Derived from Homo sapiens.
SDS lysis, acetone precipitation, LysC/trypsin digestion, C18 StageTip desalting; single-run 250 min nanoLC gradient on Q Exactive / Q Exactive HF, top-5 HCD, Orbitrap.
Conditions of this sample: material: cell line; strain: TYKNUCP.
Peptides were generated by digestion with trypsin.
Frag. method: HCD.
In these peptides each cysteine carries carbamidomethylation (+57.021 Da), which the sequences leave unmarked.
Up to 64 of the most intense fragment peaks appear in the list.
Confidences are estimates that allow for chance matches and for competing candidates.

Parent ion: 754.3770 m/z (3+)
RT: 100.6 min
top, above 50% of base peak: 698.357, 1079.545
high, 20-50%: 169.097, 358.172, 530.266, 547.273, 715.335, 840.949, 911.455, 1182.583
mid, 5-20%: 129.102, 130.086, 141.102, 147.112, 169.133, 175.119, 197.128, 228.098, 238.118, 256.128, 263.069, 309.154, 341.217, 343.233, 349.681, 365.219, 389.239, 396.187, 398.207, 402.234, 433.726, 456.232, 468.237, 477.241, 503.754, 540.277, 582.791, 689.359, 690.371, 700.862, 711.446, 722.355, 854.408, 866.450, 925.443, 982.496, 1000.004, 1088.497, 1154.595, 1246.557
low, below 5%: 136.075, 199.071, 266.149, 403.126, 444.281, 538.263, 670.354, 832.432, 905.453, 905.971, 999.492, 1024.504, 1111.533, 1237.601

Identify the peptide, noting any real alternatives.
RSSGAAPAPASASAPAPVPGGEAER
Confidence in the match: high, 99%

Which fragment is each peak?
141.102 internal AP-28, 169.097 internal AP, 169.133 internal PV-28, 175.119 y1, 197.128 internal PV, 238.118 internal PAS-18, 256.128 internal PAS, 266.149 internal PAP, 349.681 b8^2, 358.172 y7^2, 365.219 internal PAPV, 398.207 b9^2, 433.726 b10^2, 456.232 y9^2, 468.237 b11-18^2, 477.241 b11^2, 503.754 b12-18^2, 530.266 b6, 540.277 y11^2, 547.273 b13-18^2, 582.791 b14-18^2, 698.357 b8, 715.335 y7, 866.450 b10, 911.455 y9, 982.496 y10, 1024.504 b12, 1079.545 y11, 1111.533 b13, 1154.595 a14, 1182.583 b14, 1237.601 y13

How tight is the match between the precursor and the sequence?
The m/z should be 754.3805 in theory, so the error is -4.6 ppm.